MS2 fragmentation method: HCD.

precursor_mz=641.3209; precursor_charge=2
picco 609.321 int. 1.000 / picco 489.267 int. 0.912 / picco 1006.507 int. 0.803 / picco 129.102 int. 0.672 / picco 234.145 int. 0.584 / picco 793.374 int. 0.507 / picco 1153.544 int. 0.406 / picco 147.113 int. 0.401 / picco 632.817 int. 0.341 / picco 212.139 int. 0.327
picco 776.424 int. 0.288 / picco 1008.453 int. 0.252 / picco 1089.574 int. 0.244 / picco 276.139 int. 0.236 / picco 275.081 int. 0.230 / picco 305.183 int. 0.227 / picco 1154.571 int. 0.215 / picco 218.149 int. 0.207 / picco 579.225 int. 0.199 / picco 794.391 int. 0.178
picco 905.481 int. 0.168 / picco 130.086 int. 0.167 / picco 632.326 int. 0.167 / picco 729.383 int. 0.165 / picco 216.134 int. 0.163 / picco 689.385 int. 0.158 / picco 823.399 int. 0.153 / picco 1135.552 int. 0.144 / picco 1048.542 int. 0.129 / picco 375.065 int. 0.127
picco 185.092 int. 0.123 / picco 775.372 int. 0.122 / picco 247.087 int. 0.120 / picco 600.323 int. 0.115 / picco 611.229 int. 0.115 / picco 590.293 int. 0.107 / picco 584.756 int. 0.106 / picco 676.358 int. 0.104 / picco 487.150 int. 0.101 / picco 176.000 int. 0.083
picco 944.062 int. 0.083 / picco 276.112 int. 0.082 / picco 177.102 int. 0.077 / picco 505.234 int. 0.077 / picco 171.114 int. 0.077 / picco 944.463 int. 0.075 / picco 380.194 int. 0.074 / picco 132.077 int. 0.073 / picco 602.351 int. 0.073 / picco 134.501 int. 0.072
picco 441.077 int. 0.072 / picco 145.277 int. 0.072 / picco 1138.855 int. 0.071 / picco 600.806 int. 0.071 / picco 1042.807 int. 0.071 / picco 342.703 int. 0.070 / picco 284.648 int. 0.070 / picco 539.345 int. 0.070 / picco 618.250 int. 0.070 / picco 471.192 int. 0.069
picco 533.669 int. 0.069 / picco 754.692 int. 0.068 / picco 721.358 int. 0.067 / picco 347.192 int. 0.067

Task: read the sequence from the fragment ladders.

The precursor at m/z 641.3209, charge 2+, has a neutral mass of 1280.627 Da.

y-ion ladder, read starting at the C-terminus, from H2O plus a proton (19.018):
y1 147.113: +128.095 = K
y2 234.145: +87.032 = S
y3 305.183: +71.038 = A
y5 489.267: +184.084 = a gap, perhaps P + S
y6 602.351: +113.084 = L/I
y7 689.385: +87.034 = S
y8 776.424: +87.039 = S
y10 1006.507: +230.083 = a gap, perhaps E + T
y11 1153.544: +147.037 = M(+15.99)
MH+ minus the last y ion: 128.09 = K

From the N-terminus, the b series, with one proton (1.007) as its origin:
b2 276.139: +275.132 = a gap, perhaps F + Q, or K + M(+15.99)
b? 793.374: +517.235 = a gap, not read here

Together the steps give KM(ox)(230.083 Da)SSL(184.084 Da)ASK, with each open stretch written as its mass. Mass does not tell L from I, so L stands for either.

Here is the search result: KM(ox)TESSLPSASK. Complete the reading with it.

The gap of 230.083 is TE, calculated 230.090.
The gap of 184.084 is PS, calculated 184.085.
The peptide's calculated mass is 1280.628 Da.

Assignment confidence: high
Assignments:
609.321 precursor-CH4SO++
489.267 y5
1006.507 y10
129.102 y1-H2O
234.145 y2
793.374 b7
1153.544 y11
147.113 y1
632.817 precursor-NH3++
212.139 b2-CH4SO
776.424 y8
276.139 b2
305.183 y3
130.086 y1-NH3
632.326 precursor-H2O++
729.383 b7-CH4SO
216.134 y2-H2O
689.385 y7
185.092 PS internal
775.372 b7-H2O
380.194 y8-NH3++
602.351 y6